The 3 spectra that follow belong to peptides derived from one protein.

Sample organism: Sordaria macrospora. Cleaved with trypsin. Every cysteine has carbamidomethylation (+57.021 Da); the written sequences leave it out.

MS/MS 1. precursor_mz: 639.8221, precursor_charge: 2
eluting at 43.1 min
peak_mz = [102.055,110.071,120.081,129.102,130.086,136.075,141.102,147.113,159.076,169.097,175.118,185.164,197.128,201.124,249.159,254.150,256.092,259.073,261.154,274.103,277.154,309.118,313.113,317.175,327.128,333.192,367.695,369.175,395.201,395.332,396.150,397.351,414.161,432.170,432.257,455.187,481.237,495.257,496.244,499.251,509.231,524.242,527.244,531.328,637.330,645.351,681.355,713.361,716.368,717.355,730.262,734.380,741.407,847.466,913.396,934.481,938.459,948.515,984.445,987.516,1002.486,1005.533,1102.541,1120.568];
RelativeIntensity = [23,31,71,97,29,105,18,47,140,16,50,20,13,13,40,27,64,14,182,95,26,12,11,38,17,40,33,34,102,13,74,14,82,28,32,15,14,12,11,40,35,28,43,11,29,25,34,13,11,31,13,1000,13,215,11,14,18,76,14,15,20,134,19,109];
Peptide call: SADGTLPLEGYR [0.99]
Annotated peaks:
734.380 y6
847.466 y7
159.076 b2
1005.533 y9
1120.568 y10
136.075 Imm-Y
395.201 y3
274.103 b3
414.161 b5-18
948.515 y8
256.092 b3-18
175.118 y1
527.244 b6-18
367.695 y6(2+)
717.355 y6-17
637.330 y5
524.242 y4
432.170 b5
102.055 Imm-E
1102.541 y10-18
987.516 y9-18
313.113 b4-18
716.368 y6-18

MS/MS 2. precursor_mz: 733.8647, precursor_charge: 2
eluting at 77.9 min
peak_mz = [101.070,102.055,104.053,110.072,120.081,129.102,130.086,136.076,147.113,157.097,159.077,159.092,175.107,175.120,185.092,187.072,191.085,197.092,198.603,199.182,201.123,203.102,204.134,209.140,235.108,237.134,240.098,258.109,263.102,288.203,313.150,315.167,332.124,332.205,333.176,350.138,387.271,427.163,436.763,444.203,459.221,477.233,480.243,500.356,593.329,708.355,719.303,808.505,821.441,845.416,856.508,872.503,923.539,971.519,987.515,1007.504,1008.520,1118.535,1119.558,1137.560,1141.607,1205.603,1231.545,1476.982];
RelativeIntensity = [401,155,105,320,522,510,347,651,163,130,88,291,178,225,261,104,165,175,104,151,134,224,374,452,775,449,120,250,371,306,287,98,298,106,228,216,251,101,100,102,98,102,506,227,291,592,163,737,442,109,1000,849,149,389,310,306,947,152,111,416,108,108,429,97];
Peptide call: TTQEWLDIFEGK [0.99]
Annotated peaks:
708.355 y6
120.081 Imm-F
129.102 y1-18
480.243 y4
821.441 y7
101.070 Imm-Q
204.134 y2
130.086 y1-17
159.092 Imm-W
593.329 y5
313.150 b3-18
185.092 b2-18
333.176 y3
203.102 b2
175.107 a2
147.113 y1
102.055 Imm-E
315.167 y3-18

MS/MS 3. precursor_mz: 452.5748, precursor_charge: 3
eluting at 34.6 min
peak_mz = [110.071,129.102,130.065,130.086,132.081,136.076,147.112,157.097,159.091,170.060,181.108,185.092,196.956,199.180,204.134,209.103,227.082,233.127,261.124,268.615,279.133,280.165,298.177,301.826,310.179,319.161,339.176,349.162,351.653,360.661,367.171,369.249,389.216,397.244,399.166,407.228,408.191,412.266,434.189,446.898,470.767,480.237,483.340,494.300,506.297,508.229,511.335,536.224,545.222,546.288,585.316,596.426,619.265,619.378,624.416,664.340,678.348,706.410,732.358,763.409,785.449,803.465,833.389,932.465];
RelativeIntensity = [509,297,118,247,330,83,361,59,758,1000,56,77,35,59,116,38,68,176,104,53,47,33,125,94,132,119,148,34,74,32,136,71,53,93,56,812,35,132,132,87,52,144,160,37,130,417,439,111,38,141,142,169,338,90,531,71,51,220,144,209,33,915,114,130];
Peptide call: WGTAHPSIVPYK [0.99]
Annotated peaks:
803.465 y7
407.228 y3
159.091 Imm-W
110.071 Imm-H
147.112 y1
129.102 y1-18
130.086 y1-17
706.410 y6
585.316 y11(2+)
367.171 internal GTAH
310.179 y2
506.297 y4
298.177 internal PSI
397.244 internal PSIV
619.378 y5
446.898 prec-17(3+)
136.076 Imm-Y
389.216 y3-18
470.767 y8(2+)
494.300 internal PSIVP
280.165 internal PSI-18
785.449 y7-18

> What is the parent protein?
CoA-transferase family III (SMACR_00832, A0A8S8ZZS2).

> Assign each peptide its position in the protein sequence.
SADGTLPLEGYR (37-48), WGTAHPSIVPYK (275-286), TTQEWLDIFEGK (348-359).

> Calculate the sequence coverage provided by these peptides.
Covered residues: 36/447 (8%).